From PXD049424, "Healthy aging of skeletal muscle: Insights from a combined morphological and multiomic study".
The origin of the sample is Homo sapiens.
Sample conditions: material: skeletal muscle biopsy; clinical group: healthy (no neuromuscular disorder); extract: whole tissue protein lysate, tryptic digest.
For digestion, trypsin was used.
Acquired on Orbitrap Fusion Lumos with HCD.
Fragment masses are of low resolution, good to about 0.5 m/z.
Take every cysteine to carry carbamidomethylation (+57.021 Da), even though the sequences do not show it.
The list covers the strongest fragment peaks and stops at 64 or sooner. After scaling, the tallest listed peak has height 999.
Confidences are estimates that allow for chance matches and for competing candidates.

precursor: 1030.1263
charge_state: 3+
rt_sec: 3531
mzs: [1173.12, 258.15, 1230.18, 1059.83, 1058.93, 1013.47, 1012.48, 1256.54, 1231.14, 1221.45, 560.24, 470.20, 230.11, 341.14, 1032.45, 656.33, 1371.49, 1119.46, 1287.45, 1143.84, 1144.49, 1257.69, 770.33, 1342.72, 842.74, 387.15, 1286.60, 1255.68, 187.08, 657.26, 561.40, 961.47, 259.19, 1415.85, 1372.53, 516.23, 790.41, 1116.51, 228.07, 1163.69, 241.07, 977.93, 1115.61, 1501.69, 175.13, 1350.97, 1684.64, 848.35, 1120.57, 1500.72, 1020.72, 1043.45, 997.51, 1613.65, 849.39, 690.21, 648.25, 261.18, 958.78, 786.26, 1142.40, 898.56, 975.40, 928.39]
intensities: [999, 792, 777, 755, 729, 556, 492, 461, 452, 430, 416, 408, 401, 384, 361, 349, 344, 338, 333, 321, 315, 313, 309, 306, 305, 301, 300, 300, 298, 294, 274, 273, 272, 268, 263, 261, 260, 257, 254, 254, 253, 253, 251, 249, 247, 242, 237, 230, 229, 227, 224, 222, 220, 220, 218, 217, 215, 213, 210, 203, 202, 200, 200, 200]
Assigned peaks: {"175.13": "y1+ +R", "648.25": "y5+", "848.35": "y7+ +AE", "961.47": "y8+ +L", "1032.45": "y9+ +A", "1119.46": "y10+ +S", "560.24": "y10++", "1256.54": "y11+ +H", "1371.49": "y12+ +D", "1500.72": "y13+ +E", "1613.65": "y14+ +L", "1684.64": "y15+ +A", "842.74": "y15++", "1058.93": "y19++", "1143.84": "y21++ +GL", "1230.18": "y23++ +DG", "1286.60": "y24++ +L", "1350.97": "y25++ +E", "1415.85": "y26++ +E", "258.15": "b2+ +AW", "387.15": "b3+ +E", "516.23": "b4+ +E", "977.93": "y17-H2O++", "1163.69": "y22-H2O++", "241.07": "b2-NH3+", "230.11": "a2+", "1115.61": "y20++ or b11+", "1257.69": "y11+ isotope", "1372.53": "y12+ isotope", "1501.69": "y13+ isotope"}
Leading candidate: AWEELDGGLGSCQALEDHSALAETQEDR as its M+1 isotope
How sure: highly likely, 90%
Mods: only the fixed ones | Formula: C127H195N37O51S | Intensity explained: 48% | Bond coverage: 17 of 27 | From protein: Junctional sarcoplasmic reticulum protein 1 (JSRP1, Q96MG2) | Location: 7-34 | Taxon: Homo sapiens